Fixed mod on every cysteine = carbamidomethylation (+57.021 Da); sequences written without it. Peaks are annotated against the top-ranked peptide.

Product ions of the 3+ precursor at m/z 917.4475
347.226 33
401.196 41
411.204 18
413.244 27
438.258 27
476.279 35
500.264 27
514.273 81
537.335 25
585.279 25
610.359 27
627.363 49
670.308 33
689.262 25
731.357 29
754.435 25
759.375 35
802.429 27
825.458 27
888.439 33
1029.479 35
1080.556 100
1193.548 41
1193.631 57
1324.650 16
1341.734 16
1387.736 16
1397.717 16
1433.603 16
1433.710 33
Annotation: y3 +LSK (347.226) | y4 +E (476.279) | y9 (1080.556) | y10 +L (1193.631) | b4 (401.196) | b5 +L (514.273) | b6 +L (627.363) | b8 +CT (888.439) | y12-NH3 (1433.710)
Proposed peptide: ALTDLLCTPEVSQELYDLNVELSK
How sure: fairly high
Modifications: only the fixed ones; Formula: C120H196N28O43S; Precursor error: -19.1 ppm; Cleavages seen: 8 of 23; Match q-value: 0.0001; Protein match: Putative ribosome-binding factor A, mitochondrial (RBFA, Q8N0V3); Location: 103-126; Species: Homo sapiens; Observed mass: 2749.321 Da

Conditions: Biological source: Homo sapiens. Recorded for this sample: strain: 201B7 induced pluripotent stem cell line (passage 32); material: cell lysate tryptic digest. The proteins underwent trypsin digestion. For these measurements the instrument was TripleTOF 5600.